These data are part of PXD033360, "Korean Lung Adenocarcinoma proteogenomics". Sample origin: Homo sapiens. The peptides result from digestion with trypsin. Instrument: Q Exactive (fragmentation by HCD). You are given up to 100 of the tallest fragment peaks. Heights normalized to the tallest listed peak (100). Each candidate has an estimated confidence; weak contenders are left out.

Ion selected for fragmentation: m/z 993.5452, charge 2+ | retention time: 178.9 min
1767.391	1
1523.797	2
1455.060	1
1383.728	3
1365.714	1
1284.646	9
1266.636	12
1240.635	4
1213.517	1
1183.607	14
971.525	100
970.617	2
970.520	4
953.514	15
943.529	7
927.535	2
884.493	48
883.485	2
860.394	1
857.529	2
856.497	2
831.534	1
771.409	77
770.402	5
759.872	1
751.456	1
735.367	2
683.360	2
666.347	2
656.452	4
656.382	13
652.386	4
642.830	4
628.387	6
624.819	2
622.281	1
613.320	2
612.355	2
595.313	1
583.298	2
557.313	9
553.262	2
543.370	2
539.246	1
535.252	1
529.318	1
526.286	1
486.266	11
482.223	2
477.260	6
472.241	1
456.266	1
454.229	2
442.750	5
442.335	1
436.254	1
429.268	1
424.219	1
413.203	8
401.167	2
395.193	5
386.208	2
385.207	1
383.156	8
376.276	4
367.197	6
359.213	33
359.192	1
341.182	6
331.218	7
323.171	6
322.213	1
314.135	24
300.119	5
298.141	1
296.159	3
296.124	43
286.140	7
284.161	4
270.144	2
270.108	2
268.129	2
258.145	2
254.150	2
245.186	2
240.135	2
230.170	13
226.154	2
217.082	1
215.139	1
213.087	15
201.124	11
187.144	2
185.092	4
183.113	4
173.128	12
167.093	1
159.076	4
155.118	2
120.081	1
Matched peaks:
- y2, 245.186
- b1, 359.213
- b2, 456.266
- b3, 557.313
- b4, 656.382
- b5, 771.409
- b6, 884.493
- b7, 971.525
- b9, 1183.607
- b10, 1284.646
- b11, 1383.728
- b7-H2O, 953.514
- b10-H2O, 1266.636
- b11-H2O, 1365.714
- a1, 331.218
- a3, 529.318
- a4, 628.387
- a6, 856.497
- a7, 943.529
- int GT, 159.076
- int TV-CO, 173.128
- int TV-H2O, 183.113
- int SP, 185.092
- int TL-CO, 187.144
- int TV, 201.124
- int PD, 213.087
- int TL, 215.139
- int DT, 217.082
- int TVG-H2O, 240.135
- int TVG, 258.145
- int PDT-H2O, 296.124
- int SPD, 300.119
- int PDT, 314.135
- int TVGT, 359.192
- int SPDT, 401.167
- int PTVD, 413.203
- int PTVDI, 526.286
- int PTVDIS, 613.320
- intact tag, 230.170
Proposed peptides:
  (+229.16)-EPTVDISPDTVGTLSLI - 99%
Formula: C85[13C]4H149N18[15N]O31 | Monoisotopic mass: 1985.0771 Da | Precursor error: -0.7 ppm | Bonds covered: 11 of 16 | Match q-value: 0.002 | Protein match: Programmed cell death 6-interacting protein (PDCD6IP, Q8WUM4) | Position in protein: 174-190 | Organism: Homo sapiens | Specificity: one end was not made by the enzyme